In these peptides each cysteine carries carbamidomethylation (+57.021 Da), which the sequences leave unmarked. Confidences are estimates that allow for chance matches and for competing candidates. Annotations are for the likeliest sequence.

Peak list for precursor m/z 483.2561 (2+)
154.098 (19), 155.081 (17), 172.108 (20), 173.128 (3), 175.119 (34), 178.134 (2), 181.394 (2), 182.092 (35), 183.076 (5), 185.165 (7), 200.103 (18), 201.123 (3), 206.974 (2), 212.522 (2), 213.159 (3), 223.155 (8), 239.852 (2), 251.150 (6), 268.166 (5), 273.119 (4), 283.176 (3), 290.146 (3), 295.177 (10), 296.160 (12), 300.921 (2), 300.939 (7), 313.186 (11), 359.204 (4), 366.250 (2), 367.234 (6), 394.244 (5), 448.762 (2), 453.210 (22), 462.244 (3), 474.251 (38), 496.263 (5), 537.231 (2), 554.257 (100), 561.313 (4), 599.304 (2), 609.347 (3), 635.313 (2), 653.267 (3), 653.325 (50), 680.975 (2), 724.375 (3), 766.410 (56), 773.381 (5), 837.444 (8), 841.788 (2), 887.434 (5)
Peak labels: y1 +R 175.119; y2 +D 290.146; y3 +Y 453.210; y4 +T 554.257; y5 +V 653.325; y6 +L 766.410; y7 +A 837.444; b2 +QA 200.103; b3 +L 313.186; y2-NH3 273.119; y4-NH3 537.231; y5-H2O 635.313; b2-H2O 182.092; b2-NH3 183.076; b3-H2O 295.177; b3-NH3 296.160; b4-H2O 394.244; b7-H2O 773.381; a2 172.108; parent-H2O++ 474.251; int VT-CO 173.128; int LV-CO 185.165; int VT 201.123; int LV 213.159
Peptide candidates: {"QALVTYDR": "99%"}
Theoretical neutral mass: 964.4978 Da; Precursor mass error: -0.2 ppm; Backbone bonds with an ion: 7 of 7; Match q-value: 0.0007; Measured neutral mass: 964.498 Da; Stretches of unproven order: none

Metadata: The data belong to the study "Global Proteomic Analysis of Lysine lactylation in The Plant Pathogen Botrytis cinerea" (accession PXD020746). Mycelia grown in YEPD, lysed in urea buffer, TCA/acetone precipitated, trypsin digested, high-pH reverse-phase fractionated, anti-lactyllysine immunoaffinity enriched; nanoLC C18 reversed-phase, Q Exactive Orbitrap data-dependent MS/MS. Digestion was done with trypsin. MS instrument: Q Exactive HF | fragmentation: HCD.